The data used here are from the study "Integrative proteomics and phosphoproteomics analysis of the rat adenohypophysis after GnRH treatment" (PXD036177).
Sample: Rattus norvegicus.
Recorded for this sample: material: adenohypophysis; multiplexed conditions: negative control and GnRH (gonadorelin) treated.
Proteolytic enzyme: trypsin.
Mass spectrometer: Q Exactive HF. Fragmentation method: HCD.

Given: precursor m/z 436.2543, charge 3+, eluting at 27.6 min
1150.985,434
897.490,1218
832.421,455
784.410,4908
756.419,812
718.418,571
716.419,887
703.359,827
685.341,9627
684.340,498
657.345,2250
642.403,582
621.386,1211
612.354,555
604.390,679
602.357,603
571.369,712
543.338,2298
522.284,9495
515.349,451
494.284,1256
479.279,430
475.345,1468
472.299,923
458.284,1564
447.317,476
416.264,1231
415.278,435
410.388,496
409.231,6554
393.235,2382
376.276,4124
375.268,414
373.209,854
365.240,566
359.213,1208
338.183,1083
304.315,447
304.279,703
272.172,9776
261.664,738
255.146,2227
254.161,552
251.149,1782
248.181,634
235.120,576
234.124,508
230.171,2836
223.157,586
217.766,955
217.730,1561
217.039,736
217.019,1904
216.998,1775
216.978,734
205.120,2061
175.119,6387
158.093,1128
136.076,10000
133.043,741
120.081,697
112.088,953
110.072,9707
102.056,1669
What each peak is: y1+ 376.276, y2+ 475.345, y3+ 604.390, b1+ 359.213, b2+ 472.299, b3+ 543.338, b4+ 703.359, b5+ 832.421, y5-H2O++ 409.231, a3+ 515.349, imm E 102.056, imm C(cam) 133.043, intact tag 230.171
Interpretation: [TMT6plex]-ELAC[Carbamidomethyl]EVK[TMT6plex] (prob. 0.99)
Formula: C51[13C]8H101N11[15N]2O17S | Calculated mass: 1305.7368 Da | Mass error: +3.2 ppm | Share of listed intensity explained: 19% | Backbone bonds with an ion: 6 of 6 | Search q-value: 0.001 | Protein match: Myosin-10 (Myh10, Q9JLT0) | Location: 1235-1241 | Protein's organism: Rattus norvegicus | Observed mass: 1305.741 Da | Residues whose order the peaks leave open: none